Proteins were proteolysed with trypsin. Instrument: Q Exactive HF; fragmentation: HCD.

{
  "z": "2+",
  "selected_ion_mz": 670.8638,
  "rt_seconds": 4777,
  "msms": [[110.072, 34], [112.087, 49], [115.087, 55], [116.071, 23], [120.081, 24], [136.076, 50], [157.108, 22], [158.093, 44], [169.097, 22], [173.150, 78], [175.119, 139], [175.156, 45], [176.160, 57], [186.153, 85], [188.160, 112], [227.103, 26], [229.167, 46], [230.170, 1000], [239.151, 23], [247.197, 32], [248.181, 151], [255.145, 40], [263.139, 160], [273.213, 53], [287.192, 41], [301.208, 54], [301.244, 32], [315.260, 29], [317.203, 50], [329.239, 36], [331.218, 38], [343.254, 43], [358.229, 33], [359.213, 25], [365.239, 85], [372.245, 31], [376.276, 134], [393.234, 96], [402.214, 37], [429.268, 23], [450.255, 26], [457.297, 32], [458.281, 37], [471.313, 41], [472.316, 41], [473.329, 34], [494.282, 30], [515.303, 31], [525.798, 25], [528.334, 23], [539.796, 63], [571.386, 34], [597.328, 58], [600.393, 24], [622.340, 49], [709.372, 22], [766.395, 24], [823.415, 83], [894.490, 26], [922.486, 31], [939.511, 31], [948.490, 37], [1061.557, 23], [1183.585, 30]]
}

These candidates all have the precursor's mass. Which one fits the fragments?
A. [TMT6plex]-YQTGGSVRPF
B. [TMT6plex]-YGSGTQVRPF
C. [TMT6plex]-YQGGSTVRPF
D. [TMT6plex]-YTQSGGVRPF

Option D: [TMT6plex]-YTQSGGVRPF. The counts of b and y ions that match are 7 for A, 7 for B, 6 for C and 10 for D.

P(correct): 0.99
Explained peaks:
ion	m/z
imm. R-NH3	112.087
imm. F	120.081
imm. Y	136.076
intact tag	230.170
y2	263.139
a1	365.239
b1	393.234
y3-NH3	402.214
b2	494.282
b8^2	539.796
b3	622.340
b4	709.372
b5	766.395
b6	823.415
a7	894.490
b7	922.486
y9	948.490
b8-NH3	1061.557